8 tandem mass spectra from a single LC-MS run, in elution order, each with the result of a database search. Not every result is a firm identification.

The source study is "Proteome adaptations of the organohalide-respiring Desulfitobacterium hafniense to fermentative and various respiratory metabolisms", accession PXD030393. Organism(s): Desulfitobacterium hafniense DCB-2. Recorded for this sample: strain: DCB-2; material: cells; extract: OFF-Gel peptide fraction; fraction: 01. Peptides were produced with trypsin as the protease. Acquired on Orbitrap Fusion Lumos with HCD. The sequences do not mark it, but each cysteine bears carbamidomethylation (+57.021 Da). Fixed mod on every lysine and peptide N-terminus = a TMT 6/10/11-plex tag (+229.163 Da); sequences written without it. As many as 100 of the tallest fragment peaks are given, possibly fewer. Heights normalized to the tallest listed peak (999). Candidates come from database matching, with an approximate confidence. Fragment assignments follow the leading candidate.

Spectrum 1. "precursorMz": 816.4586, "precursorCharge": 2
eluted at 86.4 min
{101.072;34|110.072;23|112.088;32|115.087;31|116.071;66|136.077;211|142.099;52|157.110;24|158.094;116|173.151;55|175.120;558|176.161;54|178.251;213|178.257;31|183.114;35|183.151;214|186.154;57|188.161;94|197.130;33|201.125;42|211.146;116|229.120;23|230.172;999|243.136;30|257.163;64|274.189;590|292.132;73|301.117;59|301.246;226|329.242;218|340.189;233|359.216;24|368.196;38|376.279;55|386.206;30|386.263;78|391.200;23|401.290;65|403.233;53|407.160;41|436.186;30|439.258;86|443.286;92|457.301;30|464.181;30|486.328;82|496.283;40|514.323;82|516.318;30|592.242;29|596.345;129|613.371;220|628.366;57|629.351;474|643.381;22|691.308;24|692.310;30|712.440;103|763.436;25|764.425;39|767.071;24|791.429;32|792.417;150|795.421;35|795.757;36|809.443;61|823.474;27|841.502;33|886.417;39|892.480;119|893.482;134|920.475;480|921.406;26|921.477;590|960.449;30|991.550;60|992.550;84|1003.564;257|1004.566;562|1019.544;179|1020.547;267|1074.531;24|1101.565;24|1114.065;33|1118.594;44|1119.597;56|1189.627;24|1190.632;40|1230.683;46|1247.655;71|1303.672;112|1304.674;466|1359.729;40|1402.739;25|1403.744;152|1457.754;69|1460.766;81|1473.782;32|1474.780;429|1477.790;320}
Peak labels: 175.120 is y1 | 274.189 is y2 | 403.233 is y3 | 516.318 is y4 | 613.371 is y5 | 712.440 is y6 | 1003.564 is y8 | 1118.594 is y9 | 1189.627 is y10 | 1303.672 is y12 | 329.242 is b1 | 386.263 is b2 | 443.286 is b3 | 514.323 is b4 | 629.351 is b5 | 792.417 is b6 | 920.475 is b7 | 1019.544 is b8 | 157.110 is y1-H2O | 158.094 is y1-NH3 | 257.163 is y2-NH3 | 386.206 is y3-NH3 | 596.345 is y5-NH3 | 823.474 is y7-NH3 | 1101.565 is y9-NH3 | 301.246 is a1 | 486.328 is a4 | 764.425 is a6 | 892.480 is a7 | 991.550 is a8 | 301.117 is internal GGAN[+0.9840] | 340.189 is internal PIE | 391.200 is internal YQV | 407.160 is internal N[+0.9840]YQ | 439.258 is internal VPIE | 101.072 is Q immonium | 112.088 is R-NH3 immonium | 136.077 is Y immonium | 230.172 is tag ion | 893.482 is a7 M+1 | 1119.597 is y9 M+1
Proposed sequence: VGGAN[+0.9840]YQVPIEVR - 99%
Species: Desulfitobacterium hafniense

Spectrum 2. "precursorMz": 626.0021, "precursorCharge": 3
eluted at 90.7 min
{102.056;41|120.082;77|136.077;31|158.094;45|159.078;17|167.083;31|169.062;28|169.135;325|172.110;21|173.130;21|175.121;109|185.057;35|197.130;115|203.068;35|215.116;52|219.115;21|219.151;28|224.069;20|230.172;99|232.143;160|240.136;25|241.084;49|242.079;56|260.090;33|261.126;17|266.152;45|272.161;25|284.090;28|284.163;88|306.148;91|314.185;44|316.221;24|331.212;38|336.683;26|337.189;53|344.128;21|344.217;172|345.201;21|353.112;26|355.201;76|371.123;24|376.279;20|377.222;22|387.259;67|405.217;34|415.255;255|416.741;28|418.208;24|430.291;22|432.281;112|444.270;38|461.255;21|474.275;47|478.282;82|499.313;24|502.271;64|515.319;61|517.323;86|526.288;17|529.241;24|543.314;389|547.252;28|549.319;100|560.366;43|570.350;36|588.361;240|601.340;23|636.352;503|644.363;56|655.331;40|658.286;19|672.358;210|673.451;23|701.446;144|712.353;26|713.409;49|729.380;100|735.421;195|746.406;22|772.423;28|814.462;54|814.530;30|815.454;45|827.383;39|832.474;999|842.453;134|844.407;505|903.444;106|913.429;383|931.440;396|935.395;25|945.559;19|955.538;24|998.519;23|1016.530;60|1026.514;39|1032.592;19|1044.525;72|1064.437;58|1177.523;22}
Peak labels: 175.121 is y1 | 232.143 is y2 | 331.212 is y3 | 478.282 is y4 | 549.319 is y5 | 636.352 is y6 | 735.421 is y7 | 832.474 is y8 | 416.741 is y8^2 | 945.559 is y9 | 1032.592 is y10 | 344.217 is b1 | 415.255 is b2 | 543.314 is b3 | 672.358 is b4 | 729.380 is b5 | 844.407 is b6 | 931.440 is b7 | 1044.525 is b8 | 158.094 is y1-NH3 | 215.116 is y2-NH3 | 314.185 is y3-NH3 | 461.255 is y4-NH3 | 814.462 is y8-H2O | 815.454 is y8-NH3 | 526.288 is b3-NH3 | 655.331 is b4-NH3 | 712.353 is b5-NH3 | 827.383 is b6-NH3 | 913.429 is b7-H2O | 1026.514 is b8-H2O | 316.221 is a1 | 387.259 is a2 | 515.319 is a3 | 644.363 is a4 | 903.444 is a7 | 1016.530 is a8 | 159.078 is internal SA | 169.135 is internal PV-CO | 185.057 is internal DS-H2O | 197.130 is internal PV | 203.068 is internal DS | 219.115 is internal AF | 242.079 is internal GDS-H2O | 260.090 is internal GDS | 266.152 is internal PVS-H2O | 284.163 is internal PVS | 306.148 is internal SAF | 355.201 is internal PVSA | 405.217 is internal VSAF | 502.271 is internal PVSAF | 601.340 is internal PVSAFV | 102.056 is E immonium | 120.082 is F immonium | 230.172 is tag ion
Proposed sequence: NAQEGDSLPVSAFVGR - 99%
Species: Desulfitobacterium hafniense

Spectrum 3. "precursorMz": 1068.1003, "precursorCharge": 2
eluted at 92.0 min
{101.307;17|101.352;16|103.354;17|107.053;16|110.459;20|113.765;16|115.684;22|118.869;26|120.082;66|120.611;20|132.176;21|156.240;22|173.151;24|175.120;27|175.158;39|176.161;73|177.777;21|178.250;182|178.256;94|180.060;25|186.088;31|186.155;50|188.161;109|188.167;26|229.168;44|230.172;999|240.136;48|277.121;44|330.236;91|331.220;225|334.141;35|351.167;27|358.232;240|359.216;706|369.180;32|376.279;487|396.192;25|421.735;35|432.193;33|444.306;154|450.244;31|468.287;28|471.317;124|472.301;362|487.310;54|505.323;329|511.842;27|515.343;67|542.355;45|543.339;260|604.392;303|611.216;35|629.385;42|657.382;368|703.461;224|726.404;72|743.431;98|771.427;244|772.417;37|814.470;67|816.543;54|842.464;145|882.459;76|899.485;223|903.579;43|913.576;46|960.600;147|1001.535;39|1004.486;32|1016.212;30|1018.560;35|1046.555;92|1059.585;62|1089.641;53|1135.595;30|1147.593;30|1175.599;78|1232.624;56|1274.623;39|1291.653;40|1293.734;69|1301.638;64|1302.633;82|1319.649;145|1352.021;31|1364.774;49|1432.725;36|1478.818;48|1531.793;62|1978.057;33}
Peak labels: 376.279 is y1 | 505.323 is y2 | 604.392 is y3 | 703.461 is y4 | 816.543 is y5 | 903.579 is y6 | 960.600 is y7 | 1089.641 is y8 | 1293.734 is y10 | 1364.774 is y11 | 1478.818 is y12 | 359.216 is b1 | 472.301 is b2 | 543.339 is b3 | 657.382 is b4 | 771.427 is b5 | 842.464 is b6 | 899.485 is b7 | 1046.555 is b8 | 1175.599 is b9 | 1232.624 is b10 | 1319.649 is b11 | 487.310 is y2-H2O | 882.459 is b7-NH3 | 1301.638 is b11-H2O | 1302.633 is b11-NH3 | 331.220 is a1 | 444.306 is a2 | 515.343 is a3 | 629.385 is a4 | 743.431 is a5 | 814.470 is a6 | 1018.560 is a8 | 1291.653 is a11 | 1059.585 is prec-NH3^2 | 186.088 is internal AN | 277.121 is internal FE | 334.141 is internal GFE | 120.082 is F immonium | 230.172 is tag ion
Proposed sequence: Q[+0.9840]IANNAGFEGSIVVEK - 50%; or QIAN[+0.9840]NAGFEGSIVVEK - 45%
Positional isomers that this scan does not fully resolve.
Species: Desulfitobacterium hafniense

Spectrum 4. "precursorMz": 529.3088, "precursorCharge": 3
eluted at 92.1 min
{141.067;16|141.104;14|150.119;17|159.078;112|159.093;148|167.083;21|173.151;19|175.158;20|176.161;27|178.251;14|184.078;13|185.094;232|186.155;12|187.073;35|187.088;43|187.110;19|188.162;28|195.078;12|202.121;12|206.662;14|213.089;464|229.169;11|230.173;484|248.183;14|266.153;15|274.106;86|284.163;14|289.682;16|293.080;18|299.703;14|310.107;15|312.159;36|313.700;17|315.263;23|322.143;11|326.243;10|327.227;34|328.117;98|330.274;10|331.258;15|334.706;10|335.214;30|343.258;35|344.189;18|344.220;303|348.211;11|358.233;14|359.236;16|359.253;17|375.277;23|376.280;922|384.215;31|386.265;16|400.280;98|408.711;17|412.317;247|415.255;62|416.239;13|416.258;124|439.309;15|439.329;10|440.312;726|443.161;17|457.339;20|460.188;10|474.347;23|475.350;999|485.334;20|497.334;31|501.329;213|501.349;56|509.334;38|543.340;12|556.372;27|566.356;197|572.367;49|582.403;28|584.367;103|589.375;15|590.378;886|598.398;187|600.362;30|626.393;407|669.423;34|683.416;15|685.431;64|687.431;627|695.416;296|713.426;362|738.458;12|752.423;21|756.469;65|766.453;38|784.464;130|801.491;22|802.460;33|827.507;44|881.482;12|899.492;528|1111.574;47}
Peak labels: 376.280 is y1 | 475.350 is y2 | 590.378 is y3 | 687.431 is y4 | 344.220 is y4^2 | 802.460 is y5 | 327.227 is b1 | 440.312 is b2 | 626.393 is b3 | 713.426 is b4 | 784.464 is b5 | 899.492 is b6 | 1111.574 is b8 | 359.253 is y1-NH3 | 457.339 is y2-H2O | 572.367 is y3-H2O | 669.423 is y4-H2O | 335.214 is y4-H2O^2 | 695.416 is b4-H2O | 766.453 is b5-H2O | 881.482 is b6-H2O | 412.317 is a2 | 598.398 is a3 | 685.431 is a4 | 756.469 is a5 | 141.067 is internal SA-H2O | 159.078 is internal SA | 185.094 is internal DP-CO | 187.073 is internal AD | 213.089 is internal DP | 274.106 is internal SAD | 312.159 is internal PDV | 328.117 is internal DPD | 460.188 is internal WSAD | 159.093 is W immonium | 230.173 is tag ion
Proposed sequence: PLWSADPDVK - 99%
Species: Desulfitobacterium hafniense

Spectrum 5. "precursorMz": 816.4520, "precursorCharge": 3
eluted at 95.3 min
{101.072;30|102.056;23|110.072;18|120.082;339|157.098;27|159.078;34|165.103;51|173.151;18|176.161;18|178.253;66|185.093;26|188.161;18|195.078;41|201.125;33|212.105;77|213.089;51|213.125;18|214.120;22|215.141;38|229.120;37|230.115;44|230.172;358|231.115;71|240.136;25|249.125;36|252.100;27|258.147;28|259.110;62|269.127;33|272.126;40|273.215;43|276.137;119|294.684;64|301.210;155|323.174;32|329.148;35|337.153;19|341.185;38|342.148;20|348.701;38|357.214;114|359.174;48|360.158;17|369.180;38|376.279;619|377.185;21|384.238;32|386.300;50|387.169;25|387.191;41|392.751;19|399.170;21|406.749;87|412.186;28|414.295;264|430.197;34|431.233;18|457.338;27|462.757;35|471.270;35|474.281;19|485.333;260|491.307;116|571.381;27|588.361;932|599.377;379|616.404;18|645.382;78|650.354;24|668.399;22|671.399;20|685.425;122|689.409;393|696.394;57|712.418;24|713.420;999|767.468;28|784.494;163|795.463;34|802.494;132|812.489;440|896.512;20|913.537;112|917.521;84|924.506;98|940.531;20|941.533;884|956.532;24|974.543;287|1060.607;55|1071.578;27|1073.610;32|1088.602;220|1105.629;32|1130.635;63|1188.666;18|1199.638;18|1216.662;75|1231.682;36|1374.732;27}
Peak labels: 376.279 is y1 | 491.307 is y2 | 588.361 is y3 | 294.684 is y3^2 | 689.409 is y4 | 802.494 is y5 | 917.521 is y6 | 974.543 is y7 | 1073.610 is y8 | 1130.635 is y9 | 1231.682 is y10 | 301.210 is b1 | 414.295 is b2 | 485.333 is b3 | 599.377 is b4 | 713.420 is b5 | 812.489 is b6 | 941.533 is b7 | 1088.602 is b8 | 1216.662 is b9 | 1374.732 is b11 | 474.281 is y2-NH3 | 671.399 is y4-H2O | 956.532 is y7-H2O | 696.394 is b5-NH3 | 795.463 is b6-NH3 | 924.506 is b7-NH3 | 1071.578 is b8-NH3 | 1199.638 is b9-NH3 | 273.215 is a1 | 386.300 is a2 | 457.338 is a3 | 571.381 is a4 | 685.425 is a5 | 784.494 is a6 | 913.537 is a7 | 1060.607 is a8 | 1188.666 is a9 | 157.098 is internal GV | 159.078 is internal TG | 185.093 is internal PD-CO | 201.125 is internal VE-CO | 212.105 is internal QT-H2O | 213.089 is internal PD | 214.120 is internal NV | 215.141 is internal IT | 229.120 is internal VE | 230.115 is internal QT | 240.136 is internal TGV-H2O | 258.147 is internal TGV | 272.126 is internal VGD | 276.137 is internal FQ | 329.148 is internal GVGD | 359.174 is internal FQT-H2O | 377.185 is internal FQT | 387.191 is internal GDIT | 101.072 is Q immonium | 102.056 is E immonium | 120.082 is F immonium | 230.172 is tag ion
Proposed sequence: ALANNVEFQTGVGDITPDK - 99%
Species: Desulfitobacterium hafniense

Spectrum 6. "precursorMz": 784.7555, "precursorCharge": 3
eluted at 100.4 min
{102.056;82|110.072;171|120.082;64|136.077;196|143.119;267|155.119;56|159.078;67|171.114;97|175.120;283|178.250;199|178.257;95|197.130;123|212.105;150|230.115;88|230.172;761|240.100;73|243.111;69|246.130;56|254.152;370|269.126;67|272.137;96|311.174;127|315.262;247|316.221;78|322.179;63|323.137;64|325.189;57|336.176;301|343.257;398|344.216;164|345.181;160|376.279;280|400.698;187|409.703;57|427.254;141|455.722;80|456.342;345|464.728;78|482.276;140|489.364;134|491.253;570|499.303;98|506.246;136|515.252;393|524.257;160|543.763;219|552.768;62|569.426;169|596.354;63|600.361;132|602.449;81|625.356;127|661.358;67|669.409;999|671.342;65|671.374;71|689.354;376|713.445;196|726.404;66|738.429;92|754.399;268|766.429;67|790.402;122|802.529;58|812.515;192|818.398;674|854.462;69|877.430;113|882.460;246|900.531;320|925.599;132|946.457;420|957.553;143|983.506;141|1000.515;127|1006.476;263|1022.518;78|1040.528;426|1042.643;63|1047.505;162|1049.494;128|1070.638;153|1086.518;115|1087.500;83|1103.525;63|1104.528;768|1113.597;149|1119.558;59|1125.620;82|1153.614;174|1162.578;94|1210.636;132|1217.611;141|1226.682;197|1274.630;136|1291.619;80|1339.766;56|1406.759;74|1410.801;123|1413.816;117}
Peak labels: 376.279 is y1 | 489.364 is y2 | 602.449 is y3 | 802.529 is y5 | 661.358 is b3 | 877.430 is b5 | 1006.476 is b6 | 1119.558 is b7 | 102.056 is E immonium | 230.172 is tag ion
Proposed sequence: W[+31.9898]VNSEEIEGSSAAELLK - 40%; or other - 60%

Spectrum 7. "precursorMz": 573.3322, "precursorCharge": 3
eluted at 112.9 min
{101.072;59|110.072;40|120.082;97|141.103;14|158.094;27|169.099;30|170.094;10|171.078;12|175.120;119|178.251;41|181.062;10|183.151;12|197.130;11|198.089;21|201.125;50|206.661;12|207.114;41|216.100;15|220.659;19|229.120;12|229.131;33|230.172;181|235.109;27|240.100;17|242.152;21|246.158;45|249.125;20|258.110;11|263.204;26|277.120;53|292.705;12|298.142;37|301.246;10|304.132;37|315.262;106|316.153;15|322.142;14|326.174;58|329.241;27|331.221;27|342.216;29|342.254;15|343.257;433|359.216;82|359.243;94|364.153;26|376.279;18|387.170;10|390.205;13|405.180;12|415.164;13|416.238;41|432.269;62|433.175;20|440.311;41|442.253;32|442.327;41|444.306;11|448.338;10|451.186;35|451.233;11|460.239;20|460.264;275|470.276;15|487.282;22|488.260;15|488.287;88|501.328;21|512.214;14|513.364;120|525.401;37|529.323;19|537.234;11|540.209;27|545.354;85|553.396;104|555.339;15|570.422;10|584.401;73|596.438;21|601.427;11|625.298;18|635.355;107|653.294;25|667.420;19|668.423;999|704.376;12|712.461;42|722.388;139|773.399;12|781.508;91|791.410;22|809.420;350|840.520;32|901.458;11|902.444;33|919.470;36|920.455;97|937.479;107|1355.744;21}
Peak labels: 175.120 is y1 | 246.158 is y2 | 359.243 is y3 | 488.287 is y4 | 635.355 is y5 | 722.388 is y6 | 809.420 is y7 | 937.479 is y8 | 343.257 is b1 | 440.311 is b2 | 553.396 is b3 | 668.423 is b4 | 781.508 is b5 | 158.094 is y1-NH3 | 229.131 is y2-NH3 | 342.216 is y3-NH3 | 470.276 is y4-H2O | 704.376 is y6-H2O | 791.410 is y7-H2O | 919.470 is y8-H2O | 920.455 is y8-NH3 | 460.239 is y8-H2O^2 | 315.262 is a1 | 525.401 is a3 | 198.089 is internal QS-H2O | 201.125 is internal ID-CO | 207.114 is internal SF-CO | 216.100 is internal QS | 229.120 is internal ID | 235.109 is internal SF | 242.152 is internal IQ | 249.125 is internal FE-CO | 277.120 is internal FE | 304.132 is internal SSF-H2O | 322.142 is internal SSF | 326.174 is internal PID | 364.153 is internal SFE | 390.205 is internal FEL | 451.186 is internal SSFE | 101.072 is Q immonium | 120.082 is F immonium | 230.172 is tag ion
Proposed sequence: LPIDIQSSFELAR - 99%
Species: Desulfitobacterium hafniense

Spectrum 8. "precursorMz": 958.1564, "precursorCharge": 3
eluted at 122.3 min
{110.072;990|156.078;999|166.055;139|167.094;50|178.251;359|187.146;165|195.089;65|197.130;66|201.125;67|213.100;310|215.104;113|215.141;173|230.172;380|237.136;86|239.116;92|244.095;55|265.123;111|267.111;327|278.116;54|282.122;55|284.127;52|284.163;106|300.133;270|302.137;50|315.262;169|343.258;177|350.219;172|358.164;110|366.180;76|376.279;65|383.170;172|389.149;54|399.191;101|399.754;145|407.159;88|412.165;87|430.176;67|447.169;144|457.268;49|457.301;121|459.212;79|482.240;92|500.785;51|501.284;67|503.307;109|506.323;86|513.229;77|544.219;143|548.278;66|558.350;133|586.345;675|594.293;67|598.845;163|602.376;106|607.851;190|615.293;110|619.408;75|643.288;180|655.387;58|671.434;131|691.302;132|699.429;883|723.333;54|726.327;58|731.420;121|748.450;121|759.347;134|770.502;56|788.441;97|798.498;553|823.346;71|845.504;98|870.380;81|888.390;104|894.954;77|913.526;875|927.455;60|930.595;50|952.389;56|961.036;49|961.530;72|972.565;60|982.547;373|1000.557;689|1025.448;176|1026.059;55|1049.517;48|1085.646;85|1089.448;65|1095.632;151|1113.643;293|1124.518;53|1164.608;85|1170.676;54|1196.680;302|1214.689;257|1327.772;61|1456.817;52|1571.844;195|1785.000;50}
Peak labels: 156.078 is y1 | 213.100 is y2 | 300.133 is y3 | 447.169 is y4 | 823.346 is y7 | 952.389 is y8 | 1089.448 is y9 | 343.258 is b1 | 457.301 is b2 | 586.345 is b3 | 699.429 is b4 | 798.498 is b5 | 913.526 is b6 | 1000.557 is b7 | 1113.643 is b8 | 1214.689 is b9 | 1327.772 is b10 | 1456.817 is b11 | 1571.844 is b12 | 961.036 is b15^2 | 195.089 is y2-H2O | 282.122 is y3-H2O | 383.170 is y4-CH4SO | 482.240 is y5-CH4SO | 759.347 is y7-CH4SO | 888.390 is y8-CH4SO | 1025.448 is y9-CH4SO | 1124.518 is y10-CH4SO | 982.547 is b7-H2O | 1095.632 is b8-H2O | 1196.680 is b9-H2O | 315.262 is a1 | 558.350 is a3 | 671.434 is a4 | 770.502 is a5 | 972.565 is a7 | 1085.646 is a8 | 187.146 is internal LT-CO | 197.130 is internal LT-H2O | 201.125 is internal SL | 215.104 is internal VD | 215.141 is internal LT | 237.136 is internal VH | 239.116 is internal HE-CO | 244.095 is internal NE | 267.111 is internal HE | 278.116 is internal YN | 284.127 is internal VDS-H2O | 302.137 is internal VDS | 350.219 is internal LVH | 358.164 is internal LED | 366.180 is internal VHE | 389.149 is internal EYN-H2O | 407.159 is internal EYN | 412.165 is internal HEY-H2O | 430.176 is internal HEY | 457.268 is internal LTLE | 459.212 is internal TLED | 544.219 is internal HEYN | 110.072 is H immonium | 230.172 is tag ion | 961.530 is b15^2 M+1
Proposed sequence: INELVDSLTLEDLVHEYNVM[+15.9949]SGH - 99%
Species: Desulfitobacterium hafniense